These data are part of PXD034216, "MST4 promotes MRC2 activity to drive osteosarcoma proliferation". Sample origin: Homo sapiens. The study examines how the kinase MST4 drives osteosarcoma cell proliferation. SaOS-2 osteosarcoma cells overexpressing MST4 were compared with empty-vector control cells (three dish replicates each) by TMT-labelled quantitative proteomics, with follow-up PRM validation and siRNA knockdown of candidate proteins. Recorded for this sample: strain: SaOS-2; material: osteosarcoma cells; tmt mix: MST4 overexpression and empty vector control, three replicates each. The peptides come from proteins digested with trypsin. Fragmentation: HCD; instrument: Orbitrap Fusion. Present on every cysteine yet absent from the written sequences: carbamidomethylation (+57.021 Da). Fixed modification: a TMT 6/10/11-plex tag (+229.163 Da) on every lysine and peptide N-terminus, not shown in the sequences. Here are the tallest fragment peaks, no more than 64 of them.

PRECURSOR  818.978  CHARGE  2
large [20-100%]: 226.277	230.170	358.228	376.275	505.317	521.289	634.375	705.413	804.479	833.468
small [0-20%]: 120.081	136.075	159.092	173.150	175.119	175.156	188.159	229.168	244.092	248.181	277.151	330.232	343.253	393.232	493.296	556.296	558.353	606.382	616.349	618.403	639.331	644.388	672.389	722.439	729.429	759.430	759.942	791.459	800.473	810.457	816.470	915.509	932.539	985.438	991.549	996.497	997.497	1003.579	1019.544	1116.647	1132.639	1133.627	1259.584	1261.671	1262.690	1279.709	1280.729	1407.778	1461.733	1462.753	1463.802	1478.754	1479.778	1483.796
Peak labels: imm(Y) at 136.08, imm(W) at 159.09, tag ion at 230.17, a1 at 330.23, b1 at 358.23, y1 at 376.28, a2 at 493.30, y2 at 505.32, b2 at 521.29, a3 at 606.38, y3 at 618.40, b3 at 634.38, b4 at 705.41, y4 at 804.48, p-NH3²⁺ at 810.46, b5 at 833.47, y5-NH3 at 915.51, y5 at 932.54, a6 at 991.55, y6 at 1003.58, b6 at 1019.54, y7 at 1116.65, b7 at 1132.64, b8 at 1261.67, y8-NH3 at 1262.69, y8 at 1279.71
Proposed sequence: QYLAQWLEK, probability 0.99
Modified residues: only the fixed ones; Theoretical neutral mass: 1635.9390 Da; Intensity explained: 68%; Bonds covered: 8 of 8; Source protein: Signal transducer and activator of transcription 1-alpha/beta (STAT1, P42224); Residues: 32-40; Organism: Homo sapiens; Precursor neutral mass: 1635.941 Da; Stretches of unproven order: none